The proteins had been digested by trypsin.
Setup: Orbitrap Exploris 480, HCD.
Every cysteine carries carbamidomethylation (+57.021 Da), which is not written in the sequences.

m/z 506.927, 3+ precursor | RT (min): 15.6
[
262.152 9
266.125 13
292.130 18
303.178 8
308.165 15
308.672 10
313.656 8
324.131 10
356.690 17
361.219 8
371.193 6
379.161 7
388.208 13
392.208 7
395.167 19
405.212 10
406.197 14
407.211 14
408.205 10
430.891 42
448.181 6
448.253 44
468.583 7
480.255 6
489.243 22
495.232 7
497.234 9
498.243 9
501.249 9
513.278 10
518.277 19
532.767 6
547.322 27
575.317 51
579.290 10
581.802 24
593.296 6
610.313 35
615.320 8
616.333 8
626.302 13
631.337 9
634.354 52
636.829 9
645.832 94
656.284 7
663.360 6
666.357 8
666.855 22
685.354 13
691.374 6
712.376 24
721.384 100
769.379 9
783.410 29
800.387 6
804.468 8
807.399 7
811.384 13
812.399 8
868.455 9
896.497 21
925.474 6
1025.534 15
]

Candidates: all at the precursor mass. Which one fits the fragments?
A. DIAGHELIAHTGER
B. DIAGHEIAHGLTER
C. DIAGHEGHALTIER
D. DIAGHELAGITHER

B.

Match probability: 99%
Labelled peaks: 266.13 [int AGH], 324.13 [int GHE], 356.69 [y6^2], 392.21 [y7^2], 395.17 [int AGHE], 405.21 [y3], 407.21 [y11^3], 430.89 [y12^3], 468.58 [y13^3], 501.25 [b10^2], 513.28 [y9^2], 575.32 [y5], 581.80 [y10^2], 610.31 [y11^2], 636.83 [y12-H2O^2], 645.83 [y12^2], 712.38 [y6], 783.41 [y7], 807.40 [b8], 896.50 [y8], 1025.53 [y9]